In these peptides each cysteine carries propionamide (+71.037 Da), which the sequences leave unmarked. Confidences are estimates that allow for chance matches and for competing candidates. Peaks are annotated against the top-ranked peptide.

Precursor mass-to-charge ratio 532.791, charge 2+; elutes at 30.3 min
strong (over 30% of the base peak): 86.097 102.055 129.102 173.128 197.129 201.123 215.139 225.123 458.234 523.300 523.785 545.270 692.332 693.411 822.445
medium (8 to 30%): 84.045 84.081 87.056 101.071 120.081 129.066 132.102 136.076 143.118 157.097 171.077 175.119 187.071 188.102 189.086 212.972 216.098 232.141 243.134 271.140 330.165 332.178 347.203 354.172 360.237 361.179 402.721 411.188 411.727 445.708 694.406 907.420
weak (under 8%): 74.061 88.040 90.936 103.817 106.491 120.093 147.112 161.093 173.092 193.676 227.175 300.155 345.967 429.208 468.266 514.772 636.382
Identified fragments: 175.12: y(1) +R; 360.24: y(3) +GK; 523.30: y(4) +Y; 636.38: y(5) +L; 693.41: y(6) +G; 347.20: y(6)++; 822.45: y(7) +E; 411.73: y(7)++; 468.27: y(8)++ +I; 243.13: b(2) +EI; 402.72: y(7)-H2O++; 225.12: b(2)-H2O; 354.17: b(3)-H2O; 411.19: b(4)-H2O; 102.06: a(1); 215.14: a(2); 523.79: precursor-H2O++; 187.07: int. EG; 300.16: int. IEG; 84.05: imm(E-H2O); 84.08: imm(K-NH3); 86.10: imm(L/I); 136.08: imm(Y)
Shortlist:
#1 EIEGLYGKR [near certain]
Mods: none; Cleavages seen: 7 of 8; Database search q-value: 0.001; Measured neutral mass: 1063.567 Da; Order not fixed by the main ion series: G7-K8
Further peaks fit a co-eluting peptide: GVNTFSPEGR, 2+, precursor 532.26. Ions: 157.10: b(2); 232.14: y(2); 271.14: b(3); 458.23: y(4); 545.27: y(5); 692.33: y(6)

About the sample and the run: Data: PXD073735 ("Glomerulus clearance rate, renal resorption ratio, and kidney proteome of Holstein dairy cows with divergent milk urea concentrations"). Sample: Bos taurus. The sample: strain: German Holstein; material: kidney cortex and medulla; medium: total mixed ration, 15% crude protein. Proteolysis: trypsin. The peptides were measured on Q Exactive HF.